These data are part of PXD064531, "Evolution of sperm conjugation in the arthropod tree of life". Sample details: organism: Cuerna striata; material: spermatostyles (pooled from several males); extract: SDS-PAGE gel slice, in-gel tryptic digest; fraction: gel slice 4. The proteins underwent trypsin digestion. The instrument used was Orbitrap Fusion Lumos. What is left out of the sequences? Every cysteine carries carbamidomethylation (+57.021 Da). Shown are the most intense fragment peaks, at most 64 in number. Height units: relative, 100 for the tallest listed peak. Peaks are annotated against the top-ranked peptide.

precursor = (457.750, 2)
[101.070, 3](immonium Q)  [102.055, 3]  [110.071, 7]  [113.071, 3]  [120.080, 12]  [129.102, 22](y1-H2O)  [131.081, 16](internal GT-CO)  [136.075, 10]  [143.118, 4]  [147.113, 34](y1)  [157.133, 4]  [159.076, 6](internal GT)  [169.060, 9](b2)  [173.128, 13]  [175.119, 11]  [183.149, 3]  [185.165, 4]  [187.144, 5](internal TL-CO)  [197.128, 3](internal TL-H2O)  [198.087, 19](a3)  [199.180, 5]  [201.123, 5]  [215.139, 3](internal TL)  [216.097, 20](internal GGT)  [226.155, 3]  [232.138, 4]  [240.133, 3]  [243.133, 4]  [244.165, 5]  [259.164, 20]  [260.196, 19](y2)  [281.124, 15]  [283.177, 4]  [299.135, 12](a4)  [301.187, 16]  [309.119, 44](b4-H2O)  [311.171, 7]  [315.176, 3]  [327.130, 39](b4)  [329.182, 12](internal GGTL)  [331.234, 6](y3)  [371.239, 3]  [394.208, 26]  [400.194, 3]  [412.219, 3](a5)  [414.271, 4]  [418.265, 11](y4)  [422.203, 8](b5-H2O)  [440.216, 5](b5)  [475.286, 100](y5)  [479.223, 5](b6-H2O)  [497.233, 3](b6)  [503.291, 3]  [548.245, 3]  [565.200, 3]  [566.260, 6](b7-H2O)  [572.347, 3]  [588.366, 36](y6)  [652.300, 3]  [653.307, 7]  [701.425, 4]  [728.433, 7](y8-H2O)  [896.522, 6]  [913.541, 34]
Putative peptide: (-17.03)-QGGTLGSAIK
Confidence: 0.99
Theoretical neutral mass: 913.4869 Da | Share of listed intensity explained: 63% | Bond coverage: 7 of 9 | Order not shown by the fragments: Q1-G2, G3-T4